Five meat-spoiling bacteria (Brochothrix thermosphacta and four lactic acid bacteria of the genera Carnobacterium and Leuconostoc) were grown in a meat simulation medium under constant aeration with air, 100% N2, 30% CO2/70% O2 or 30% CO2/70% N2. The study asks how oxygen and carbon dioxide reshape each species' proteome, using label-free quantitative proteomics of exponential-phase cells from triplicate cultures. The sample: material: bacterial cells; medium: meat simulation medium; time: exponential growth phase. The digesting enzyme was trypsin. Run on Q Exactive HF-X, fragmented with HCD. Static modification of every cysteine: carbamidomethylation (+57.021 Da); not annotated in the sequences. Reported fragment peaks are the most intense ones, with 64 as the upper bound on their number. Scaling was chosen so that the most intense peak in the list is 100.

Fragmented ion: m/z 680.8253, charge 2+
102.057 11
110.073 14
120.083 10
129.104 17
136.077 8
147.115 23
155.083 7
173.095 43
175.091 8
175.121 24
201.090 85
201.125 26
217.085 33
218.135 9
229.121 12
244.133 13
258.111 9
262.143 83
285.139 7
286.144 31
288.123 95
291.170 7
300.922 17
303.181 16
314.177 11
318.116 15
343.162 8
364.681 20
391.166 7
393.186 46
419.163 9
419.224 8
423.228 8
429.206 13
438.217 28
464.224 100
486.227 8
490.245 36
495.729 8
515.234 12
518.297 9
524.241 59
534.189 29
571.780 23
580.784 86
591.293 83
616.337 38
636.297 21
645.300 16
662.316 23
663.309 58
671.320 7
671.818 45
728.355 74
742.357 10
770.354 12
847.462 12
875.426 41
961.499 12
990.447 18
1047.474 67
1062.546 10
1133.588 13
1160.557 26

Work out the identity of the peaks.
{"y1 +R": 175.121, "y4 +SNN": 490.245, "y5 +T": 591.293, "y6 +H": 728.355, "y6++": 364.681, "y7 +F": 875.426, "y7++": 438.217, "y8 +D": 990.447, "y8++": 495.729, "y9 +G": 1047.474, "y9++": 524.241, "y10 +I": 1160.557, "y10++": 580.784, "y11++ +E": 645.300, "b2 +AE": 201.090, "b3 +I": 314.177, "b5 +GD": 486.227, "b7 +FH": 770.354, "y7-H2O++": 429.206, "y9-H2O++": 515.234, "y10-H2O++": 571.780, "y11-H2O++": 636.297, "a2": 173.095, "a7": 742.357, "precursor-H2O++": 671.818, "FH internal": 285.139, "IGD internal": 286.144, "E immonium": 102.057, "H immonium": 110.073, "F immonium": 120.083}

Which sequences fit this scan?
1. AEIGDFHTSNNR - confident